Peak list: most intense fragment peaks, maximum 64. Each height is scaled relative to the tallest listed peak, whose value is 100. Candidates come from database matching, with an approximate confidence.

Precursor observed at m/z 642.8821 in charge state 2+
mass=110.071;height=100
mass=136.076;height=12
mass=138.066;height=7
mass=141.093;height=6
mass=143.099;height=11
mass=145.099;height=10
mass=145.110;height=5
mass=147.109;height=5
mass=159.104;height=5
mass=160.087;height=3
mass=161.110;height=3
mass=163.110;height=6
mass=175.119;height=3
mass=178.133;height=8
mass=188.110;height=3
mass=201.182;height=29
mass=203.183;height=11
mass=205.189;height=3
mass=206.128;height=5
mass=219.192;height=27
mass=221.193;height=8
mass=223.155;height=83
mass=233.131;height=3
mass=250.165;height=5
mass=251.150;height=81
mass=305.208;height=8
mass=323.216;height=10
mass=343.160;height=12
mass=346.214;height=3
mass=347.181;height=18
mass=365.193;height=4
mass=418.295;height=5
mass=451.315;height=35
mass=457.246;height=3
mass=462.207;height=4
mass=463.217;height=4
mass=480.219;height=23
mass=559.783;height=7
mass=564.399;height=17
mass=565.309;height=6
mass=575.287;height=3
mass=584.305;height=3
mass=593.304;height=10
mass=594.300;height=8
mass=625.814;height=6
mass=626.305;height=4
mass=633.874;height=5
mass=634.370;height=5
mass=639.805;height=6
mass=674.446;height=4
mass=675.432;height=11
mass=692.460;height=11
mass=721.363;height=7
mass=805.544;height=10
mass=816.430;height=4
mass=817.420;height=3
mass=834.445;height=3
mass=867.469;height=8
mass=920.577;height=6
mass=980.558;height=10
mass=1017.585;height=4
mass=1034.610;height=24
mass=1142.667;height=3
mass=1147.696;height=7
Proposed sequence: HLNDIQLK[iTRAQ8plex]
ID confidence: confident, 99%
PTMs: an iTRAQ 8-plex tag on K8
Molecular formula: C50[13C]7H97N16[15N]O16
Theoretical neutral mass: 1283.7504 Da
Explained intensity: 65%
Cleavages seen: 7 of 7
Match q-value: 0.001
Protein match: Nucleosome assembly protein 1-like 4 (C7M84_011268, A0A423T1L6)
Protein positions: 165-172
Taxon: Penaeus vannamei
Observed mass: 1283.750 Da
Matched peaks:
451.315: y1
564.399: y2
692.460: y3
805.544: y4
920.577: y5
1034.610: y6
1147.696: y7
251.150: b2
365.193: b3
480.219: b4
593.304: b5
721.363: b6
834.445: b7
674.446: y3-18
675.432: y3-17
1017.585: y6-17
347.181: b3-18
462.207: b4-18
575.287: b5-18
816.430: b7-18
817.420: b7-17
223.155: a2
565.309: a5
633.874: parent-18^2+
634.370: parent-17^2+
343.160: internal-LND
110.071: Imm-H

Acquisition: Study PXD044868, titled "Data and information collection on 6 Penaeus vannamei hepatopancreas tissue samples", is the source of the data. Source species: Penaeus vannamei. Recorded for this sample: material: hepatopancreas; treatment: white spot syndrome virus infection; time: 12 h post infection. Enzyme used for proteolysis: trypsin. Instrument: Q Exactive HF.